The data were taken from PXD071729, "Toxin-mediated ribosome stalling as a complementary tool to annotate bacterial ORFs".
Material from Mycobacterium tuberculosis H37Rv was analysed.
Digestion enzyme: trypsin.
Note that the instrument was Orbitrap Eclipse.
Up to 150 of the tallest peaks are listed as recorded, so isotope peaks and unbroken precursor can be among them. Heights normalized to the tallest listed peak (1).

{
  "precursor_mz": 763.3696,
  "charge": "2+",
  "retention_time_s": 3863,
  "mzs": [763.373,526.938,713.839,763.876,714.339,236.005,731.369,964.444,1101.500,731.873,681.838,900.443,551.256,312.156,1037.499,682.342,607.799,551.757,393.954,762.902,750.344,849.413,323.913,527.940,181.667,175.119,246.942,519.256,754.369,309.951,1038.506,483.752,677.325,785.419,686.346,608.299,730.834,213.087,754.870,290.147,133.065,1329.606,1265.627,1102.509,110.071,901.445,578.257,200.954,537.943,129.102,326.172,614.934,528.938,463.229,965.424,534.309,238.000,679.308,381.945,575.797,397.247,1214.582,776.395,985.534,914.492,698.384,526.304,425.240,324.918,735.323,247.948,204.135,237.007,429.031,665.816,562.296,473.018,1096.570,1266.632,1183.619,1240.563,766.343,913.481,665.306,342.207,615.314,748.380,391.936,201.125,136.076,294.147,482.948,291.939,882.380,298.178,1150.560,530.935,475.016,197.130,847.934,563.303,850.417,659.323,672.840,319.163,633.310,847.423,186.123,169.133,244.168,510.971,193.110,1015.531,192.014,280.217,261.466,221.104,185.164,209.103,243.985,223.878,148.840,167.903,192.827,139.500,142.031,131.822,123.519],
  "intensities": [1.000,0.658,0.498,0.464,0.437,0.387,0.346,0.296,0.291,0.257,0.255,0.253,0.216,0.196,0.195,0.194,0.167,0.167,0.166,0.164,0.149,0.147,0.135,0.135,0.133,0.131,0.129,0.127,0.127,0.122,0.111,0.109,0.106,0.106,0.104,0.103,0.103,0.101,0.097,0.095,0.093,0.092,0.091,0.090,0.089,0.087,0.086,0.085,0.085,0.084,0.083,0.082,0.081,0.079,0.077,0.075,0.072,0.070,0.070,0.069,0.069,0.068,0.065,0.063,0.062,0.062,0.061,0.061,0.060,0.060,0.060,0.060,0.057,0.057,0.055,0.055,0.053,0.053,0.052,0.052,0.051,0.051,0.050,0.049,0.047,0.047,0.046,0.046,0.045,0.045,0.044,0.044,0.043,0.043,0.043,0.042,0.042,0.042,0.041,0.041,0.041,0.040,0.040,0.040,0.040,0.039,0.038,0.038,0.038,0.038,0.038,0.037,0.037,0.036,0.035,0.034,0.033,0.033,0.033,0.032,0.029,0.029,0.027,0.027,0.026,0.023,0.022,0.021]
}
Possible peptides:
  VPDIHDVALM[+15.9949]EDR | very high, 99%
Molecular formula: C64H104N18O23S
Monoisotopic mass: 1524.7242 Da
Error: +0.3 ppm
Bond coverage: 10 of 12
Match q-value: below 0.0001
Protein: Malate synthase G (glcB, P9WK17)
Residues: 622-634
Precursor neutral mass: 1524.725 Da
Order taken from the database: L9-E11
Peaks accounted for: immonium H 110.071 | a2+ 169.133 | y1+ 175.119 | b2+ 197.130 | y2+ 290.147 | b3-H2O+ 294.147 | b3+ 312.156 | int(PDI) 326.172 | a4+ 397.247 | b4+ 425.240 | int(PDIH) 463.229 | y9-CH4SO++ 519.256 | y9++ 551.256 | y9++ isotope 551.757 | b5+ 562.296 | b5+ isotope 563.303 | y10-CH4SO++ 575.797 | int(PDIHD) 578.257 | y10++ 607.799 | y10++ isotope 608.299 | y5-CH4SO+ 615.314 | y11-CH4SO++ 633.310 | b6-H2O+ 659.323 | y11++ 665.306 | b6+ 677.325 | y5+ 679.308 | y12-CH4SO++ 681.838 | y12-CH4SO++ isotope 682.342 | y6-CH4SO+ 686.346 | y12++ 713.839 | y12++ isotope 714.339 | precursor-CH4SO++ 731.369 | precursor-CH4SO++ isotope 731.873 | y6+ 750.344 | precursor-H2O++ 754.369 | precursor-H2O++ isotope 754.870 | precursor++ 763.373 | precursor++ isotope 763.876 | b7+ 776.395 | y7-CH4SO+ 785.419 | b8+ 847.423 | y7+ 849.413 | y7+ isotope 850.417 | y8-CH4SO+ 900.443 | y8-CH4SO+ isotope 901.445 | y8+ 964.444 | y9-CH4SO+ 1037.499 | y9-CH4SO+ isotope 1038.506 | y9+ 1101.500 | y9+ isotope 1102.509 | y10+ 1214.582 | y11+ 1329.606